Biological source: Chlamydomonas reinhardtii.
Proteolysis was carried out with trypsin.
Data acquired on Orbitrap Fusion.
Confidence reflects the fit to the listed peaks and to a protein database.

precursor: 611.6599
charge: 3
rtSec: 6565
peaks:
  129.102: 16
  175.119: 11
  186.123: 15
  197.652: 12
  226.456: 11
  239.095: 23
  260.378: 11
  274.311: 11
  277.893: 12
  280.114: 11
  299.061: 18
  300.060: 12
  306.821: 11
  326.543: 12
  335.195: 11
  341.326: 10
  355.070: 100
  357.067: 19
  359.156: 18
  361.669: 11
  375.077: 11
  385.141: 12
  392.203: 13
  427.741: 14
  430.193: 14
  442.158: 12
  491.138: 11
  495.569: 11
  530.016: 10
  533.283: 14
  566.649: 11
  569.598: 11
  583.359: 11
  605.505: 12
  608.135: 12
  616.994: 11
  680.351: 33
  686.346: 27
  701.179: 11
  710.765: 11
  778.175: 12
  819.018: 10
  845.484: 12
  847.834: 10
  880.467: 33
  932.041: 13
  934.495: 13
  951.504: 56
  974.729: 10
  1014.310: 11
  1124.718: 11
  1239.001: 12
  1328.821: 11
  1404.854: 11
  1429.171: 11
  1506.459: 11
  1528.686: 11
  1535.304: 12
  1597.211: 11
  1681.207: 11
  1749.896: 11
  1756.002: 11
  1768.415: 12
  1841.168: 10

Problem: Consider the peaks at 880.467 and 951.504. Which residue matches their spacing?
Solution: Gap of 71.037 observed, consistent with residue mass 71.037 for alanine (A).

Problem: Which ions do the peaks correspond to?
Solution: y1 at 175.119, b2 at 186.123, b8^2 at 392.203, y4 at 533.283, y5 at 680.351, b7 at 686.346, y7 at 880.467, y8 at 951.504

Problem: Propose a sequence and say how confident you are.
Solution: GKPTSTNPVASIFAWTR
Reliability: 0.99
Close rivals: none found

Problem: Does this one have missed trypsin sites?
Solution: Missed sites: 0.

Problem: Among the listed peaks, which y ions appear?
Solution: y1, y4, y5, y7 and y8.

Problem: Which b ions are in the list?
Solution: b2, b7 and b8.